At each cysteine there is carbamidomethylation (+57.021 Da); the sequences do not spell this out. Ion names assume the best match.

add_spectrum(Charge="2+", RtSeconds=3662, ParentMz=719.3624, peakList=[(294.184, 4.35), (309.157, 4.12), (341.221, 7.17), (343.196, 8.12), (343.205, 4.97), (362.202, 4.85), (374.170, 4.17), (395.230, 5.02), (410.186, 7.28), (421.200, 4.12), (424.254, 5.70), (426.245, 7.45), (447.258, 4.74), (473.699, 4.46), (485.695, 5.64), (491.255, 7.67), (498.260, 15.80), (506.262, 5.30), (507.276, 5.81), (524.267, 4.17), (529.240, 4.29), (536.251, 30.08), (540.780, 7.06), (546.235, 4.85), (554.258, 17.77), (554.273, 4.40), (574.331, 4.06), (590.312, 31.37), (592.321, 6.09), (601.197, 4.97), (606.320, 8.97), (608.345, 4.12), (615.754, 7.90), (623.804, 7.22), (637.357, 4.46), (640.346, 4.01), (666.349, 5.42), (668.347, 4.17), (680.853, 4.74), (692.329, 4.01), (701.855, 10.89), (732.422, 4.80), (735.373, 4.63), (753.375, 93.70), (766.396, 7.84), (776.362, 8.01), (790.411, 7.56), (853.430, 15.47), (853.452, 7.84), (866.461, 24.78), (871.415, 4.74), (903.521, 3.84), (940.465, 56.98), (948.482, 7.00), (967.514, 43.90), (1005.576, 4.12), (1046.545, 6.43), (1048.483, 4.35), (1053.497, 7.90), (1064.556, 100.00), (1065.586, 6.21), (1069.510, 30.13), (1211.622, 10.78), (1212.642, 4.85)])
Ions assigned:
y3 362.20
b3 374.17
y9-17^2 524.27
b5-18 554.26
y5 590.31
y10^2 606.32
y6-18 735.37
y6 753.38
y7 866.46
y8 967.51
y9-18 1046.55
y9 1064.56
y10 1211.62
Ranking:
1) EPFPTIYVESQK, 0.99
PTMs: none; Explained intensity: 46%; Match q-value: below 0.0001; Source protein: Asparagine--tRNA ligase, cytoplasmic (nars1, A0A8C9YDY7); Residues: 85-96; Observed mass: 1436.710 Da

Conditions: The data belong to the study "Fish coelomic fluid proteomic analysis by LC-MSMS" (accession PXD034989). For digestion, trypsin was used. Spectrometer: timsTOF Pro.